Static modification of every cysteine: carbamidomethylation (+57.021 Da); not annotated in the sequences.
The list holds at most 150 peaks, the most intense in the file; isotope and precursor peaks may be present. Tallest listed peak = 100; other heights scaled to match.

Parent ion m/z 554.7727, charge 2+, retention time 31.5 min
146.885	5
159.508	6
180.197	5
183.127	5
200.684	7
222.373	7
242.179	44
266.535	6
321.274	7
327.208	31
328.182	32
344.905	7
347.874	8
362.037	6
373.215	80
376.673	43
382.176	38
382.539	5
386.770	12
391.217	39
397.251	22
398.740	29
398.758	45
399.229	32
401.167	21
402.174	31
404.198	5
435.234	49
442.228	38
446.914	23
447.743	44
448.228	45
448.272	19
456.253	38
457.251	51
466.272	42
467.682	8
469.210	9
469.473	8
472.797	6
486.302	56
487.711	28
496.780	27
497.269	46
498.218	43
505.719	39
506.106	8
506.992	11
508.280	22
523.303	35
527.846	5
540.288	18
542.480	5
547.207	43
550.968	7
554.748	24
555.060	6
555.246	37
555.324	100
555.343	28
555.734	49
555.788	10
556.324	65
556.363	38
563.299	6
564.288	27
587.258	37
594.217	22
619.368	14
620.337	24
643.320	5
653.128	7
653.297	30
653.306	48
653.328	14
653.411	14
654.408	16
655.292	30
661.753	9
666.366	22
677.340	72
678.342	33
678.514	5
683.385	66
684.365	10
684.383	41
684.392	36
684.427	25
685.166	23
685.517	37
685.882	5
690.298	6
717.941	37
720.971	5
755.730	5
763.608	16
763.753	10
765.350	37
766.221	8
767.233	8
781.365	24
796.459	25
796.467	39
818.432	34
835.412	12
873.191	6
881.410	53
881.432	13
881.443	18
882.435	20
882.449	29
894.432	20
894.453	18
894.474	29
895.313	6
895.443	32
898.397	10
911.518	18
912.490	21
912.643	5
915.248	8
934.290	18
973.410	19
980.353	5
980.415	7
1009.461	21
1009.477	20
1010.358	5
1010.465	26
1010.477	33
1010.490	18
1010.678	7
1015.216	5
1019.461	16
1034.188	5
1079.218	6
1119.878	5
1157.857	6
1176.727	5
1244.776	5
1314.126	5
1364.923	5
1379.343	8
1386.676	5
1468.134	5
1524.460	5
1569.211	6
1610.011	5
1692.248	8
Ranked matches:
1) VDLQS(ph)LPTR (near certain)
Modifications: phosphorylation on S5
Calculated mass: 1107.5325 Da
Matched intensity: 17%
Backbone bonds with an ion: 6 of 8
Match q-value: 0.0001
Protein match: Protein dpy-30 homolog (DPY30, Q9C005)
Organism: Homo sapiens
Precursor neutral mass: 1107.531 Da
Order taken from the database: P7-R9
Peak labels:
- y3, 373.215
- y4, 486.302
- y5, 653.306
- y6, 781.365
- y7, 894.453
- y8, 1009.477
- b3, 328.182
- b4, 456.253
- y6-H3PO4, 683.385
- y6-H2O++, 382.176
- y7-H3PO4, 796.467
- y7-H3PO4++, 398.740
- y6-H3PO4 13C, 684.383
- y6-H3PO4 13C, 684.392

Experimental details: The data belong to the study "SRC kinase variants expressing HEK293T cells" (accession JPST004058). The material is from Homo sapiens. Sample conditions: strain: HEK293T; material: cell lysate; extract: TiO2 phosphopeptide enrichment. The peptides come from proteins digested with trypsin.